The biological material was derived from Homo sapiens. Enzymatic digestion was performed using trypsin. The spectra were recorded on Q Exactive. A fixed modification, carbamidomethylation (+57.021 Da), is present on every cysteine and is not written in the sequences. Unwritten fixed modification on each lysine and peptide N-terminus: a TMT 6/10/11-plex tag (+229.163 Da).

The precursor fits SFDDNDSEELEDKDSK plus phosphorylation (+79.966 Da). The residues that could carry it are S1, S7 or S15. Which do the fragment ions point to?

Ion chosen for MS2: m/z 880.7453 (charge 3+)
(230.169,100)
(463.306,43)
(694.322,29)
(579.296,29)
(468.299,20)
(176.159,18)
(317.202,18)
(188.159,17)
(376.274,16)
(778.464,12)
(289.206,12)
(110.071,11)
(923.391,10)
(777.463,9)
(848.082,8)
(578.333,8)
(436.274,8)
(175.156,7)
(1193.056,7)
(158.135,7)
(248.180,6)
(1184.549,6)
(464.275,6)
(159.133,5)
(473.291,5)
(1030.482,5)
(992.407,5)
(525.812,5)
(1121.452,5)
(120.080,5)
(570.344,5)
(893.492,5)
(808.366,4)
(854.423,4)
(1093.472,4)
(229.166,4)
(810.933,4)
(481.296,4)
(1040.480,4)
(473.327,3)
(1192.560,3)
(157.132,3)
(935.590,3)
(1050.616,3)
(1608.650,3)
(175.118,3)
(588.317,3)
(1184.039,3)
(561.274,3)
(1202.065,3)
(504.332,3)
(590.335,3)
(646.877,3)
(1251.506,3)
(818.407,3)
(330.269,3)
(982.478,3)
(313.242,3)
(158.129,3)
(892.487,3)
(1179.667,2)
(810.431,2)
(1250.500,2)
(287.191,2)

The residue carrying it is S7: SFDDNDS(ph)EELEDKDSK. It is S7, and not S1, that fits b_1 at 317.202, b_3 at 579.296 and b_4 at 694.322. The ions y_2 at 463.306, y_4²⁺ at 468.299 and y_3 at 578.333 fit S7 and not S15.

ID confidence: 99%
Fragment matches:
* 120.080 = imm. F
* 230.169 = tag ion
* 289.206 = a_1
* 317.202 = b_1
* 376.274 = y_1
* 436.274 = a_2
* 463.306 = y_2
* 468.299 = y_4²⁺
* 473.291 = DK internal
* 525.812 = y_5²⁺
* 578.333 = y_3
* 579.296 = b_3
* 588.317 = DKD internal
* 590.335 = y_6²⁺
* 646.877 = y_7²⁺
* 694.322 = b_4
* 808.366 = b_5
* 810.431 = y_10-H3PO4²⁺
* 810.933 = y_10-H3PO4²⁺+i
* 848.082 = p-H3PO4³⁺
* 923.391 = b_6
* 935.590 = y_4
* 982.478 = y_13-H3PO4²⁺
* 992.407 = b_7-H3PO4
* 1040.480 = b_14-H3PO4²⁺
* 1050.616 = y_5
* 1121.452 = b_8-H3PO4
* 1179.667 = y_6
* 1250.500 = b_9-H3PO4
* 1251.506 = b_9-H3PO4+i